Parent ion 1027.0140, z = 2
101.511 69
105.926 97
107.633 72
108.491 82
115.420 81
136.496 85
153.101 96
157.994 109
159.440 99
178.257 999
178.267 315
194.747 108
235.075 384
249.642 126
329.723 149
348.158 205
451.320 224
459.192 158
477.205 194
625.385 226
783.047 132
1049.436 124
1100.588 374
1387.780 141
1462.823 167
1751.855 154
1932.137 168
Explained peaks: 235.075 [b2]; 348.158 [b3]; 451.320 [y1]; 459.192 [b4-H2O]; 477.205 [b4]; 625.385 [y3]; 1100.588 [y7]
Best candidate: SM[+15.9949]LEFVETPSYQSSK[+304.2071] (prob. 0.90)
Mods: oxidation on M2 and a TMTpro tag on K15
Calculated monoisotopic mass: 2052.0046 Da
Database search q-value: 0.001
From protein: Nebulette (Nebl, Q0II04)
Protein positions: 315-329
Organism: Mus musculus
Observed mass: 2052.013 Da

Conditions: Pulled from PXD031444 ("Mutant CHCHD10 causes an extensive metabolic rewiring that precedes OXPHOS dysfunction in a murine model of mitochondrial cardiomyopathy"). Taxon: Mus musculus. Recorded for this sample: material: heart. Digestion protease: trypsin. Which instrument and fragmentation? Orbitrap Fusion Lumos and HCD.